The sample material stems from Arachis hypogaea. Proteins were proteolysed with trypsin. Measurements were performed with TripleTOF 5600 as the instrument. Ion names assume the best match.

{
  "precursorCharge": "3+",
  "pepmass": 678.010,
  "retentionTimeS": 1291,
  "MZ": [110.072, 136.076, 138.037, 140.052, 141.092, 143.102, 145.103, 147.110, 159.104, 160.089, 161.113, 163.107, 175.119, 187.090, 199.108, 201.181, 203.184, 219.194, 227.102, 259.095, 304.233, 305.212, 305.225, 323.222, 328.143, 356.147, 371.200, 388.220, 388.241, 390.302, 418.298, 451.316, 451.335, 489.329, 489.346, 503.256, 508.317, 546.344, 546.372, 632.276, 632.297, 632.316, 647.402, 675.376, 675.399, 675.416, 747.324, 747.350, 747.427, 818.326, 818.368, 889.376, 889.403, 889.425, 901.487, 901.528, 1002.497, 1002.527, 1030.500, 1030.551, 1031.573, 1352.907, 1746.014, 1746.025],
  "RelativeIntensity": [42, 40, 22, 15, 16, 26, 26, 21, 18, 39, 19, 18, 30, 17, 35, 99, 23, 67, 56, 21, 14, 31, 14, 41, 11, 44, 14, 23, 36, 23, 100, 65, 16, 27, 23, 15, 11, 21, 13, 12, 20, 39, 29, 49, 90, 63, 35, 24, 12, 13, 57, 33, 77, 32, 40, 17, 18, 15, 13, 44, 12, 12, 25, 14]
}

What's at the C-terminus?
That is arginine (R).

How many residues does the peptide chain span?
Residue count: 16.

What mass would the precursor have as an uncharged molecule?
It comes to 2031.008 Da, via (m/z − 1.00728) × 3.

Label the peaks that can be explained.
y1 175.12; y4 503.26; y5 632.30; y6 747.32; y7 818.37; y8 889.40; y9 1002.50; b1 418.30; b2 489.33; b4 675.40; b6 901.49; b7 1030.55; y3-NH3 371.20; a1 390.30; a4 647.40; int EPE 356.15; whole tag 305.21

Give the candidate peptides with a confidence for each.
(itraq8)-LAGEPEEIAADEDNVR
Conf.: near certain
Lower-ranked matches: none found

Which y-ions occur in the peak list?
y1, y4, y5, y6, y7, y8 and y9.